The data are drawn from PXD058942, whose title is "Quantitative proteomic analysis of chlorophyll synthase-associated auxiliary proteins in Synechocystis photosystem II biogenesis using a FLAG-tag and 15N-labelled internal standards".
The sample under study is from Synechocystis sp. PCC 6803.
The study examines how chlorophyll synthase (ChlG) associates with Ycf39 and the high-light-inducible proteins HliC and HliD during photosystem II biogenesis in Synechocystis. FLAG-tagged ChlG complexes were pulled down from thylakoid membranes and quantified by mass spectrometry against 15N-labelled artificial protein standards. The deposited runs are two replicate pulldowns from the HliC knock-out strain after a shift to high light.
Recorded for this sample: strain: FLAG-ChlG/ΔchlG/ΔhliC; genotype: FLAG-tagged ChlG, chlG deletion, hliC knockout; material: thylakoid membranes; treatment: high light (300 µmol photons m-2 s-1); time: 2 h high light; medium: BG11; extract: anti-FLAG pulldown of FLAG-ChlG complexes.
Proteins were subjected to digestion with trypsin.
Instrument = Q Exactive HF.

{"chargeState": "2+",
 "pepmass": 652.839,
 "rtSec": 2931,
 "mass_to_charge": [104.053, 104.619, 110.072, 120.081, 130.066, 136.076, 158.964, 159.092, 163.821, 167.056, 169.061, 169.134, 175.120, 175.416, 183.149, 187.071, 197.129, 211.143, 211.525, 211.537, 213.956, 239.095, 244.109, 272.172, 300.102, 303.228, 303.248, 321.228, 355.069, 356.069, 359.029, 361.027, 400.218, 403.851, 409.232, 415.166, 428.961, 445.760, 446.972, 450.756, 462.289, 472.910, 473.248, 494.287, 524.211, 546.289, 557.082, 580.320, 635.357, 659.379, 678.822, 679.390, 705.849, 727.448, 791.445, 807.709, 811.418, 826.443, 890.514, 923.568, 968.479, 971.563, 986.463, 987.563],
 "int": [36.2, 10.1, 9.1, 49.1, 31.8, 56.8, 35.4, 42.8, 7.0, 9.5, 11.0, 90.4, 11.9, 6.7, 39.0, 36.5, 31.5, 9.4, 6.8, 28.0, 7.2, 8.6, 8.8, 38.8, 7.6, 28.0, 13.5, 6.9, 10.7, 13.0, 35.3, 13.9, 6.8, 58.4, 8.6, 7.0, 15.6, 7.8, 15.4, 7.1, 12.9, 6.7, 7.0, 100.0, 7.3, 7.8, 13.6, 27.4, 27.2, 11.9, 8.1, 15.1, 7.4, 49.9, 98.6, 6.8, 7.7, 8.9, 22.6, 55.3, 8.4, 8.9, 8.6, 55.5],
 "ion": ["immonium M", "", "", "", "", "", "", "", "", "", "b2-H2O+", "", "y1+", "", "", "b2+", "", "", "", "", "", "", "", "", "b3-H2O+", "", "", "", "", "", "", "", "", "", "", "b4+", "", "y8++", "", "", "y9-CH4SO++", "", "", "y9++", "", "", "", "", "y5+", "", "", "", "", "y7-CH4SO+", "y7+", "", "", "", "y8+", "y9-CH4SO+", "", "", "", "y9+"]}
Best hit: EGMPVGVM(ox)VTLR
Chance of being right: 99%
Mods: oxidation on M8 | Formula: C55H97N15O17S2 | Monoisotopic mass: 1303.6628 Da | Protein's organism: Synechocystis sp. | Precursor neutral mass: 1303.663 Da | Order not fixed by the main ion series: E1-G2, G6-V7, M8-L11